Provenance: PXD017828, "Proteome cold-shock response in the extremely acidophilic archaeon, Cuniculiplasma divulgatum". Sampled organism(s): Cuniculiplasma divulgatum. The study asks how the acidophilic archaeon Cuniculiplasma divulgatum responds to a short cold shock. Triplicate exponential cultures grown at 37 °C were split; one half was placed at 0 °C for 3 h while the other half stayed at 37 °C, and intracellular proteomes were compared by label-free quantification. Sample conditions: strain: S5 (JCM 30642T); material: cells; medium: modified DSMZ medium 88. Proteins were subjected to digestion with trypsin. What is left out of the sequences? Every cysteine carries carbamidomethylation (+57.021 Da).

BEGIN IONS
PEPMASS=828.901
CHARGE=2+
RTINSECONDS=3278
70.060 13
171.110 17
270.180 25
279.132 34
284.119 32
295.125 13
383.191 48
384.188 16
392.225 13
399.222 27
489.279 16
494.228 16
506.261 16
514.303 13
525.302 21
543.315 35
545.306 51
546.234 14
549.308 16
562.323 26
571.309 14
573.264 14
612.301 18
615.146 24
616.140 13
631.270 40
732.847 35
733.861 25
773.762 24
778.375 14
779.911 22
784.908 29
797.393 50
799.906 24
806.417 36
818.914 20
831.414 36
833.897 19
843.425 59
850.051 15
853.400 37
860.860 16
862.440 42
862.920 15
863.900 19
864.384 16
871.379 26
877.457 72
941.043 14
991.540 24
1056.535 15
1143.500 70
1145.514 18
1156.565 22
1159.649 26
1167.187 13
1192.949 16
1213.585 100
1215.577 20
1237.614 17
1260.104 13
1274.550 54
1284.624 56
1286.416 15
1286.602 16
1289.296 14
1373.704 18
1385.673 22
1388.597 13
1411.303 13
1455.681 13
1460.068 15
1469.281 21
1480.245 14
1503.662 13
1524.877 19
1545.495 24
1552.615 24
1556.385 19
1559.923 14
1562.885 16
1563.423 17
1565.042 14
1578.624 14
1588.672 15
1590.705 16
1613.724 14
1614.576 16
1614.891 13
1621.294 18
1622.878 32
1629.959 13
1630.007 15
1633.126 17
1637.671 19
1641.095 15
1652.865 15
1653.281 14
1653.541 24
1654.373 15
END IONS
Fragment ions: b(2) (171.110) | b(3) (270.180) | y(4) (506.261) | b(5) (514.303) | y(7) (871.379) | y(10) (1143.500) | y(11) (1274.550)
Candidates:
- VAVIMGSQSDYEVMK: high, 90%
Theoretical neutral mass: 1655.7899 Da
Share of listed intensity explained: 9%
Bond coverage: 6 of 14
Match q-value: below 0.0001
Protein match: N5-carboxyaminoimidazole ribonucleotide mutase (purE, A0A1R4A5X0)
Residues: 4-18
Organism: Cuniculiplasma divulgatum